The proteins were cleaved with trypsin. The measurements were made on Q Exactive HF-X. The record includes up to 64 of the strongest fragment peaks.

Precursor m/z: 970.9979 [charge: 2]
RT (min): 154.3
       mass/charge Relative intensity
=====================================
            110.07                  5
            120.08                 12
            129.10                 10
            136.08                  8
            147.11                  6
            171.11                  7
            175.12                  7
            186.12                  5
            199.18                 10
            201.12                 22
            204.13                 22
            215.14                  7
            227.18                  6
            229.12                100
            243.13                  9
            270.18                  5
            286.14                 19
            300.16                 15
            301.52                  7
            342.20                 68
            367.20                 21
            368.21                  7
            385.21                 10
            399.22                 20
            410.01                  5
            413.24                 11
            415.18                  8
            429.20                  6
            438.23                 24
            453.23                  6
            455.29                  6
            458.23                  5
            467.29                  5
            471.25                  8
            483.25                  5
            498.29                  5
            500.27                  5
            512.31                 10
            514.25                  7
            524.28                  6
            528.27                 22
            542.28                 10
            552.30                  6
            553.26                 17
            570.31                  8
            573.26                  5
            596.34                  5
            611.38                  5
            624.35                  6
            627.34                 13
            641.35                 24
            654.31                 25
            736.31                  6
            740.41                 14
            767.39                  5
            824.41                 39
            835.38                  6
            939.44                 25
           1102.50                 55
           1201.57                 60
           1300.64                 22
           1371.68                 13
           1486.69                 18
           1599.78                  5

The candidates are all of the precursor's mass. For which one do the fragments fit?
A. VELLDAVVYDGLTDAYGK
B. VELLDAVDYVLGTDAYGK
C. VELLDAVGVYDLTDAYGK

The answer is VELLDAVVYDGLTDAYGK, option A.

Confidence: confident, 99%
Ions assigned: y(1) = 147.11, y(2) = 204.13, y(3) = 367.20, y(4) = 438.23, y(5) = 553.26, y(6) = 654.31, y(7) = 767.39, y(8) = 824.41, y(9) = 939.44, y(10) = 1102.50, y(11) = 1201.57, y(12) = 1300.64, y(13) = 1371.68, y(14) = 1486.69, y(15) = 1599.78, b(2) = 229.12, b(3) = 342.20, b(4) = 455.29, b(5) = 570.31, b(6) = 641.35, b(7) = 740.41, y(1)-H2O = 129.10, y(2)-H2O = 186.12, b(5)-H2O = 552.30, a(2) = 201.12, int(AV) = 171.11, int(LL-CO) = 199.18, int(LT) = 215.14, int(LL) = 227.18, int(EL) = 243.13, int(AVV) = 270.18, int(DAV) = 286.14, int(LDA) = 300.16, int(DAVV) = 385.21, int(LDAV) = 399.22, int(LLDA) = 413.24, int(ELLD) = 471.25, immonium Y = 136.08